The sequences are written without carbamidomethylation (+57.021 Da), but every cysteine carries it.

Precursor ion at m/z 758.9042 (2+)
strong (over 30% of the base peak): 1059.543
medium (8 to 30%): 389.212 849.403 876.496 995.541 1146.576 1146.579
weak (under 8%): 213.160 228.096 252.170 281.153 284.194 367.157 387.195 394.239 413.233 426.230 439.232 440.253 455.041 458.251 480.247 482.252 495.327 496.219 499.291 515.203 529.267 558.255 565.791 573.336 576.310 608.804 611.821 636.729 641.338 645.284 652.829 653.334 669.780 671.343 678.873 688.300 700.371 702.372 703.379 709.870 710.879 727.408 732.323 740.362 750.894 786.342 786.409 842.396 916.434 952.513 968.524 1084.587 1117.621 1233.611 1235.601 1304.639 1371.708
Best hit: VLASSPIM(+15.99)EAIGNAK 0.99
Calculated mass: 1515.7967 Da; Bond coverage: 8 of 14; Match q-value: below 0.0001; Neutral mass: 1515.794 Da; Order not fixed by the main ion series: V1-L2, P6-I7, A10-I11, G12-K15
Explained peaks: 213.16 is b2, 284.19 is b3, 389.21 is y4, 440.25 is b5-18, 458.25 is b5, 558.26 is int. PIM(+15.99)EA, 573.34 is y6, 608.80 is y12-17^2+, 652.83 is y13^2+, 653.33 is y13^2+ isotope, 671.34 is int. PIM(+15.99)EAI, 700.37 is y14-18^2+, 702.37 is y7, 849.40 is y8, 995.54 is y10-64, 1059.54 is y10, 1146.58 is y11, 1233.61 is y12, 1304.64 is y13

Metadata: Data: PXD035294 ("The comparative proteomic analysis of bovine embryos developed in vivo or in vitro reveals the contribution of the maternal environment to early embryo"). The biological source of the sample is Bos taurus. Sample conditions: material: pool of 4 embryos; time: 4-6 cell stage. The peptides come from proteins digested with trypsin. The experiment used timsTOF as its mass spectrometer.